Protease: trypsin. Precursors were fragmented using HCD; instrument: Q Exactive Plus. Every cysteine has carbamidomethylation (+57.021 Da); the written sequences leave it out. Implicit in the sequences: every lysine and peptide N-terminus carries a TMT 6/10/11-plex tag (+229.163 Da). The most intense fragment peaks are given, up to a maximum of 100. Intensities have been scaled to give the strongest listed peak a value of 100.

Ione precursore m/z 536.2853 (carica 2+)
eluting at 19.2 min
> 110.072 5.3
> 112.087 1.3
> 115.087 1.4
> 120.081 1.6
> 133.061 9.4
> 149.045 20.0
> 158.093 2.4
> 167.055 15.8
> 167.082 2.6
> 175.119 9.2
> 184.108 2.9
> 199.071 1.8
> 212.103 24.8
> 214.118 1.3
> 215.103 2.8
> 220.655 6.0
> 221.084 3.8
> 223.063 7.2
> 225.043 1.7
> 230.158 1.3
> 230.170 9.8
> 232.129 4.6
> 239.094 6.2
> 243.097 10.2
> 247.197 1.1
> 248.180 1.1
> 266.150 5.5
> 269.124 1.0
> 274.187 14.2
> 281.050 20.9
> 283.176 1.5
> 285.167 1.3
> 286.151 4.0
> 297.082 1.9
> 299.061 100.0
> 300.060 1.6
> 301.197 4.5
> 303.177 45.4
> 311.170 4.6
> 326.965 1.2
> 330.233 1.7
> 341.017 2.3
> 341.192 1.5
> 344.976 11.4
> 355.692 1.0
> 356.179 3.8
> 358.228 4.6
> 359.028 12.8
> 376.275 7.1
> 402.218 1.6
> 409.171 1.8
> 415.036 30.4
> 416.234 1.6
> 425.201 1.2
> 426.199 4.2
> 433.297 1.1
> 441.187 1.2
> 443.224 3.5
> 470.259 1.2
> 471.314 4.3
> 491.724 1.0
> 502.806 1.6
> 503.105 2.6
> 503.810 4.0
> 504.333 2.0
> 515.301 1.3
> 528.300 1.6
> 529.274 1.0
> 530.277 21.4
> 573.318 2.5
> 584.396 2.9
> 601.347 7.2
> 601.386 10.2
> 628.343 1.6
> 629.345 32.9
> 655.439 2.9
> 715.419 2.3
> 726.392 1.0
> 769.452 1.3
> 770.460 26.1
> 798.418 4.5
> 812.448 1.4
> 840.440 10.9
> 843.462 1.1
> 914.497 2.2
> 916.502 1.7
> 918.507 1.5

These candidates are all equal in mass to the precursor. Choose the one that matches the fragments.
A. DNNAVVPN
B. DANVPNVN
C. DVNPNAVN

The peptide is DANVPNVN (B).

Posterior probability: 99%
Fragment annotation:
133.06  y(1)
232.13  y(2)
443.22  y(4)
416.23  b(2)
530.28  b(3)
629.35  b(4)
726.39  b(5)
840.44  b(6)
214.12  y(2)-18
215.10  y(2)-17
426.20  y(4)-17
601.35  a(4)
812.45  a(6)
230.17  cleaved tag